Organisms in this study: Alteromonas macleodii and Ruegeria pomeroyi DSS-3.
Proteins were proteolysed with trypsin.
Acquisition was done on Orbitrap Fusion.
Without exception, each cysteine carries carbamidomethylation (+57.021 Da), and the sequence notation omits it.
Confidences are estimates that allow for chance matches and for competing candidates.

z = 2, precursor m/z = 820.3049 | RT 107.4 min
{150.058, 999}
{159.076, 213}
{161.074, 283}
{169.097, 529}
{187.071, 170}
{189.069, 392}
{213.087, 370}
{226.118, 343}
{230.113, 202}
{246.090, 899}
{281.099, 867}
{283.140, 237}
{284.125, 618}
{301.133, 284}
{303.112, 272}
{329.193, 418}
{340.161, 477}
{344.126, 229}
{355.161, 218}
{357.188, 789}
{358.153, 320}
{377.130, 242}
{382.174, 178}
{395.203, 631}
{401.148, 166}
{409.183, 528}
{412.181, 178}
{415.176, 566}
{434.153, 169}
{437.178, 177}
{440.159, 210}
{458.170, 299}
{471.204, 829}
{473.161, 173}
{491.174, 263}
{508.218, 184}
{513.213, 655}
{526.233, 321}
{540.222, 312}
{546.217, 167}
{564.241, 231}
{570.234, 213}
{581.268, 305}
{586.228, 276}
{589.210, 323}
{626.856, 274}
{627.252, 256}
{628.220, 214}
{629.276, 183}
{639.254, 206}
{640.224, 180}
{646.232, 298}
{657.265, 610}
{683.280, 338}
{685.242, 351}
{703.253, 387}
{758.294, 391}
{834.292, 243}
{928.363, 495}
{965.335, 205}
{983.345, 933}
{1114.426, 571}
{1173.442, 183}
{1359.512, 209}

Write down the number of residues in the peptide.
A total of 18 residues.

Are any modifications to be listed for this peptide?
No, nothing to report.

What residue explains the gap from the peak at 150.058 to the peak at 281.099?
The gap equals 131.041 and corresponds to methionine (M), which has a residue mass of 131.040.

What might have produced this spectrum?
DAPAGGGMPDMGGMGGMM 0.99

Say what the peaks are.
  150.06 y1+
  159.08 a2+
  187.07 b2+
  226.12 int PAG
  246.09 int GGM
  281.10 y2+
  283.14 int PAGG
  284.13 b3+
  303.11 int GGGM
  340.16 int PAGGG
  344.13 int MPD
  355.16 b4+
  377.13 y4-H2O+
  401.15 int GMPD
  412.18 b5+
  458.17 int PDMGG
  471.20 int PAGGGM
  508.22 b7-H2O+
  589.21 int PDMGGM
  639.25 b8-H2O+
  640.22 y7+
  657.27 b8+
  965.34 y10-H2O+
  983.35 y10+
  1114.43 b13+
  1359.51 b16+

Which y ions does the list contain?
y1, y2, y7 and y10.

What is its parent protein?
Chaperonin GroEL (groEL, Q5LV15, Ruegeria pomeroyi), residues 529 to 546.

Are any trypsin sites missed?
It has none.